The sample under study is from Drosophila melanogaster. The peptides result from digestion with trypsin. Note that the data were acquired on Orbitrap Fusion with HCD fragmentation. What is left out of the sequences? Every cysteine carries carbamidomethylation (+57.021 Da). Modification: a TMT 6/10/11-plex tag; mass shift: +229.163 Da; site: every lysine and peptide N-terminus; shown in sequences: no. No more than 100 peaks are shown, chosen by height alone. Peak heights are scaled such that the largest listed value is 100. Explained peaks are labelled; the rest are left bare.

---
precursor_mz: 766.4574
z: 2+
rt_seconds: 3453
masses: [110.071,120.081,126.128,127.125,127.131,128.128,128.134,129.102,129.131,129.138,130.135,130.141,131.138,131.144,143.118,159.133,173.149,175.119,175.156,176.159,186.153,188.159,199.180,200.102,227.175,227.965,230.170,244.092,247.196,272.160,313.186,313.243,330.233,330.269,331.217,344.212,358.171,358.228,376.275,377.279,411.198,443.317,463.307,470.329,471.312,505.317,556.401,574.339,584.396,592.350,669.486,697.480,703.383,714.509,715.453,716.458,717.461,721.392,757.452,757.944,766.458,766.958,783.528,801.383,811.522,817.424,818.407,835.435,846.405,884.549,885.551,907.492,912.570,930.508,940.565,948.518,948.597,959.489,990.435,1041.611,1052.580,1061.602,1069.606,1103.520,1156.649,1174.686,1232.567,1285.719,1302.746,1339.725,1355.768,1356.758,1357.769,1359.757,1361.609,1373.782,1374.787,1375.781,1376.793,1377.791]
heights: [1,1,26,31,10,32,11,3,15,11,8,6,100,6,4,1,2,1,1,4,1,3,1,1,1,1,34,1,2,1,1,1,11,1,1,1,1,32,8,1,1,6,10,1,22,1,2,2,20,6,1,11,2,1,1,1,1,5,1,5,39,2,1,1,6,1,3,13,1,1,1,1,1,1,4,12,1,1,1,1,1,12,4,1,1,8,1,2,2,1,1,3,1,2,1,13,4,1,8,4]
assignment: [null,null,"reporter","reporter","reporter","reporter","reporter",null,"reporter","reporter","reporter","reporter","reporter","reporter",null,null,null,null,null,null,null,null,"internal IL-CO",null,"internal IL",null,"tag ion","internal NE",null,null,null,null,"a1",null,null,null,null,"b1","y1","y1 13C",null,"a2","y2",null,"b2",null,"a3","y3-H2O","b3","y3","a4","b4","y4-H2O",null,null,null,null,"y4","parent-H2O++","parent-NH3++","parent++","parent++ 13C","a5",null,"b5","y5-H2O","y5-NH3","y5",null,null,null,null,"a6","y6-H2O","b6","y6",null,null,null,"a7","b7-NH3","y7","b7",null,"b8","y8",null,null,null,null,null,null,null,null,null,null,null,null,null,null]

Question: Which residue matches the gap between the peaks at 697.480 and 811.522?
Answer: The match is asparagine (N): gap 114.042, residue mass 114.043.

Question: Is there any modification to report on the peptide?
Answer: Negative.

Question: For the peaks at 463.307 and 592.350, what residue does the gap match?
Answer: They sit 129.043 apart, and that matches glutamate (E) (residue mass 129.043).

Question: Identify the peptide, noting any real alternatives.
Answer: QILLNEESK
Est. probability: 0.99
Close rivals: n/a